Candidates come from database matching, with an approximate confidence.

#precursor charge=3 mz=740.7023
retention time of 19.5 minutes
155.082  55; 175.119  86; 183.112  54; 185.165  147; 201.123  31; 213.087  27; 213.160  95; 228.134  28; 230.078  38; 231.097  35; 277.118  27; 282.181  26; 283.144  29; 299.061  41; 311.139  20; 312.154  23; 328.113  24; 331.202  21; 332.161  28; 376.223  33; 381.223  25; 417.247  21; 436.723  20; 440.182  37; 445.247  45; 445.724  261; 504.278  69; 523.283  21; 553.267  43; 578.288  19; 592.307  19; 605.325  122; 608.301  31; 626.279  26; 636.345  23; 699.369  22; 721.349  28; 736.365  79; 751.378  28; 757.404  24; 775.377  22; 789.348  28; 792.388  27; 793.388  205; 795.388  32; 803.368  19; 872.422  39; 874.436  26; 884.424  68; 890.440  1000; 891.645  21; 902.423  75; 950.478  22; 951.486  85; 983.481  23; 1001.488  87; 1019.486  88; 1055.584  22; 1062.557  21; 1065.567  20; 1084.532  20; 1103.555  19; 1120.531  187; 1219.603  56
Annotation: y1 +R = 175.119, y3 +LE = 417.247, y4 +S = 504.278, y5 +T = 605.325, y6 +M = 736.365, y7 +G = 793.388, y8 +P = 890.440, y8^2 = 445.724, y9 +E = 1019.486, y10 +T = 1120.531, y11 +V = 1219.603, b2 +VL = 213.160, b3 +Y = 376.223, b7 = 902.423, b8 +V = 1001.488, y7-18 = 775.377, y8-18 = 872.422, y8-18^2 = 436.723, b6-18 = 721.349, b7-18 = 884.424, b8-18 = 983.481, a2 = 185.165, a7 = 874.436, int PG = 155.082, int VT-18 = 183.112, int VT = 201.123, int TE-18 = 213.087, int TE = 231.097, int FE = 277.118, int YF-28 = 283.144, int YF = 311.139, int YFE = 440.182, int LYFE = 553.267
Peptide call: VLYFESYVVTEPGMTSLER
Probability correct: 99%
Could also be: none
Molecular formula: C101H154N22O32S | Mass error: +1.4 ppm | Backbone bonds with an ion: 13 of 18 | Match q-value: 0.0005 | Precursor neutral mass: 2219.085 Da | Stretches of unproven order: V1-L2, F4-Y7, L17-E18

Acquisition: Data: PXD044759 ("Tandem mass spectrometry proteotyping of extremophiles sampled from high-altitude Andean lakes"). Sample conditions: organism: unclassified Chromatiaceae bacterium; strain: isolate SS13; material: cells. The peptides come from proteins digested with trypsin. The spectra were recorded on Q Exactive HF.